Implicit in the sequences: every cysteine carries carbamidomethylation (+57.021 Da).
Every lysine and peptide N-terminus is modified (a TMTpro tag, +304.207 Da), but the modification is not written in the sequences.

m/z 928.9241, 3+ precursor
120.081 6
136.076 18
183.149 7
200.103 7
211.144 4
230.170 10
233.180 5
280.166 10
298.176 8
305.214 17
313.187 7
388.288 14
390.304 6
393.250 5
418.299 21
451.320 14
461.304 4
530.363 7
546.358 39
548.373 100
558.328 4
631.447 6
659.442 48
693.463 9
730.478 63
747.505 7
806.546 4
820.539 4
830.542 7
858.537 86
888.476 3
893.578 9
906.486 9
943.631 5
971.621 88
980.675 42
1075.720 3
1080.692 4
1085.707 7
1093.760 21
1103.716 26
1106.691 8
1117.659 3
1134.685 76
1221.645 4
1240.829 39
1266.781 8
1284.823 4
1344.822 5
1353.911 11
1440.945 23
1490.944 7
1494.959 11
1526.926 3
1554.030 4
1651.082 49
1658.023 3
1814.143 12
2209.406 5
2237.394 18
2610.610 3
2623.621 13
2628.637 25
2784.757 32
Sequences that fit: {"LQIAQLYPISIFIKPK": 0.99}
Mods: only the fixed ones
Chemical formula: C116[13C]21H225N23[15N]6O30
Calculated mass: 2783.7499 Da
Mass error: +0.2 ppm
Intensity explained: 83%
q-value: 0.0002
Measured neutral mass: 2783.750 Da
Labelled peaks:
ion	m/z
immonium F	120.081
immonium Y	136.076
int(PI-CO)	183.149
int(AQ)	200.103
int(PI)	211.144
int(PIS-H2O)	280.166
int(PIS)	298.176
whole tag	305.214
int(QIA)	313.187
a1	390.304
b1	418.299
y1	451.320
y2-H2O	530.363
b2	546.358
y2	548.373
int(PISIF)	558.328
a3	631.447
b3	659.442
int(FIK)	693.463
b4	730.478
int(IFIK)	806.546
a5	830.542
b5	858.537
a6	943.631
b6	971.621
y3	980.675
y4	1093.760
a7	1106.691
b7-NH3	1117.659
b7	1134.685
y5	1240.829
b9	1344.822
y6	1353.911
y7	1440.945
b11-H2O	1526.926
y8	1554.030
y9	1651.082
y10	1814.143
a14	2209.406
b14	2237.394
prec	2784.757

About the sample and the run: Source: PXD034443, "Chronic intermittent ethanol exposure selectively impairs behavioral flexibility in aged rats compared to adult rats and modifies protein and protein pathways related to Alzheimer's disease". organism=Rattus norvegicus. Recorded for this sample: material: hippocampus; time: young adult (8 weeks old at start); tmt mix: ethanol gavage and water gavage rats; fraction: 14. Protein cleavage by trypsin. Measurements were performed with Q Exactive HF as the instrument.